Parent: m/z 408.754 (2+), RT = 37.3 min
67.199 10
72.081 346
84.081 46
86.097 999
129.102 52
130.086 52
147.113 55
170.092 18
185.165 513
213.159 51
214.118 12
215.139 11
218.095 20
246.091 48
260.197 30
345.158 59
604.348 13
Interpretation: LVNMVIK
Posterior probability: 95%
Modified residues: none
Molecular formula: C37H69N9O9S
Matched intensity: 98%
Bond coverage: 3 of 6
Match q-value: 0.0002
Precursor neutral mass: 815.493 Da
Residues whose order the peaks leave open: L1-V2, N3-V5
Ion assignments: 72.081 Imm-V, 84.081 Imm-K-NH3, 86.097 Imm-L/I, 129.102 y1-H2O, 130.086 y1-NH3, 147.113 y1, 185.165 a2, 213.159 b2, 214.118 internal VN, 218.095 internal NM-CO, 246.091 internal NM, 260.197 y2, 345.158 internal VNM, 604.348 y5

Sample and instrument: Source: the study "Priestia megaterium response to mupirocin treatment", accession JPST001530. Biological source: Priestia megaterium NBRC 15308 = ATCC 14581. The sample: strain: NBRC 15308 (ATCC 14581). Proteins were proteolysed with trypsin. Spectra were acquired on Q Exactive.